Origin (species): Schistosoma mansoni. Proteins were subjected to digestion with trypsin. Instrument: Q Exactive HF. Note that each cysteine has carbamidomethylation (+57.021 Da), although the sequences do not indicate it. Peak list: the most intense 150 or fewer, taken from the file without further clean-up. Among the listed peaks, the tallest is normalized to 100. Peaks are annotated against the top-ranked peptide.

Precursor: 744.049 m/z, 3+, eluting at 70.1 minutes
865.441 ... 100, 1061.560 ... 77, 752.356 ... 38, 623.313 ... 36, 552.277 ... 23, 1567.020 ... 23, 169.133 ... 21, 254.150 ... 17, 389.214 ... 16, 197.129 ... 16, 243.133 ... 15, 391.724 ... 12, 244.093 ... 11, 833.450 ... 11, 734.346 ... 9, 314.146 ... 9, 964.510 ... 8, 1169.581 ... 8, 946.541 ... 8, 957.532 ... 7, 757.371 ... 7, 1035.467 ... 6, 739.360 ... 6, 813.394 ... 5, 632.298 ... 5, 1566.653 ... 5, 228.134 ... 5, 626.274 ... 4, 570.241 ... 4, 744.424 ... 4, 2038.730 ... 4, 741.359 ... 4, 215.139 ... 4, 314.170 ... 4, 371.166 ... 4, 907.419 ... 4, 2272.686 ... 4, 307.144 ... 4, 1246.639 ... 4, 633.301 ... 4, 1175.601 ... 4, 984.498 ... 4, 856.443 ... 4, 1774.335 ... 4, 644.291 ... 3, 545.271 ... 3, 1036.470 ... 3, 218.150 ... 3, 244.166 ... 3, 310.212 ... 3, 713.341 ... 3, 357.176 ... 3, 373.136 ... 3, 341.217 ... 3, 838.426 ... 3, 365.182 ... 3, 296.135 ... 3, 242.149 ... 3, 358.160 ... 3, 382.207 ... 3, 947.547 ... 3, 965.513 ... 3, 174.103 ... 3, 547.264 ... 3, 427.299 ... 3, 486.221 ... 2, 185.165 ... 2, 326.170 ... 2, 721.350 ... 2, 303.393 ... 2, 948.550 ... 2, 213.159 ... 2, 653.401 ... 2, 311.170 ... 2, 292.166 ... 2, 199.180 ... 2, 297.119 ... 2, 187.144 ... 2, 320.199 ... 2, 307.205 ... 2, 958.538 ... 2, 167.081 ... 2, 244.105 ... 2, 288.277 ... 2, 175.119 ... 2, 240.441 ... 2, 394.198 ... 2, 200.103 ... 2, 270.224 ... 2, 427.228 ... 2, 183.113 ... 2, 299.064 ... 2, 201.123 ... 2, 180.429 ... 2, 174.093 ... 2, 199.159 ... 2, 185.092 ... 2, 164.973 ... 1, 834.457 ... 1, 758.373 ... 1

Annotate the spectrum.
218.150 [y2], 389.214 [y4], 552.277 [y5], 623.313 [y6], 752.356 [y7], 865.441 [y8], 964.510 [y9], 1061.560 [y10], 1175.601 [y11], 1246.639 [y12], 644.291 [b6], 757.371 [b7], 856.443 [b8], 984.498 [b9], 1169.581 [b11], 201.123 [y2-NH3], 734.346 [y7-H2O], 254.150 [b3-H2O], 626.274 [b6-H2O], 739.360 [b7-H2O], 838.426 [b8-H2O], 244.166 [a3], 169.133 [PV-CO internal], 185.165 [IV-CO internal], 187.144 [TL-CO internal], 197.129 [PV internal], 200.103 [QA internal], 213.159 [IV internal], 215.139 [TL internal], 228.134 [VQ internal], 243.133 [LE internal], 244.093 [DQ internal], 310.212 [PVL internal], 311.170 [NPV internal], 314.146 [QAN internal], 314.170 [LEA internal], 341.217 [QIV internal], 357.176 [DQI internal], 358.160 [LED internal], 373.136 [EDQ internal], 382.207 [ANPV internal], 486.221 [LEDQ internal], 758.373 [b7 13C], 965.513 [y9 13C]

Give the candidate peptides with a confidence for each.
GTLEDQIVQANPVLEAYGNAK
Chance of being right: 99%
Probably mixed in: LGANAILGVSLAVCK, 2+, precursor 743.43. Ions: 242.149 [b3], 307.144 [y2], 427.228 [b5], 653.401 [b7], 833.450 [y8], 946.541 [y9]